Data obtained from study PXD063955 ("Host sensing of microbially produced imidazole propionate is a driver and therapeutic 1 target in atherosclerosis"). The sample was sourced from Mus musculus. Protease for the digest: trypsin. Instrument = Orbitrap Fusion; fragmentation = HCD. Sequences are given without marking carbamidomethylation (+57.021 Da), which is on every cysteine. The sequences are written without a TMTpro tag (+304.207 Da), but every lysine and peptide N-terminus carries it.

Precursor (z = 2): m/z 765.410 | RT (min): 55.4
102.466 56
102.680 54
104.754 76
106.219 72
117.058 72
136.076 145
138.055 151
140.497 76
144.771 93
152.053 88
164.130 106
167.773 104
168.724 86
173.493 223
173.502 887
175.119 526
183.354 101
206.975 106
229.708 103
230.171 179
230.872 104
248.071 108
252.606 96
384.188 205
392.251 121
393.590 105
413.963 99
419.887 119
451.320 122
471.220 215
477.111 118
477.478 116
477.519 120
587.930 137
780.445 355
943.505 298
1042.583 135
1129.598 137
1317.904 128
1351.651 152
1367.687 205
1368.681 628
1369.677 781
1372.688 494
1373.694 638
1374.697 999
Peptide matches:
1. SSSTIYVSPER [99%]
Protein match: Mixed lineage kinase domain-like protein (Mlkl, Q9D2Y4) | Position in protein: 358-368 | Measured neutral mass: 1528.805 Da
Explained peaks:
102.466 56 n/a
102.680 54 n/a
104.754 76 n/a
106.219 72 n/a
117.058 72 n/a
136.076 145 imm Y
138.055 151 n/a
140.497 76 n/a
144.771 93 n/a
152.053 88 n/a
164.130 106 n/a
167.773 104 n/a
168.724 86 n/a
173.493 223 n/a
173.502 887 n/a
175.119 526 y1
183.354 101 n/a
206.975 106 n/a
229.708 103 n/a
230.171 179 n/a
230.872 104 n/a
248.071 108 n/a
252.606 96 n/a
384.188 205 y3-NH3
392.251 121 b1
393.590 105 n/a
413.963 99 n/a
419.887 119 n/a
451.320 122 n/a
471.220 215 y4-NH3
477.111 118 n/a
477.478 116 n/a
477.519 120 n/a
587.930 137 n/a
780.445 355 b5
943.505 298 b6
1042.583 135 b7
1129.598 137 b8
1317.904 128 n/a
1351.651 152 n/a
1367.687 205 n/a
1368.681 628 n/a
1369.677 781 n/a
1372.688 494 n/a
1373.694 638 n/a
1374.697 999 n/a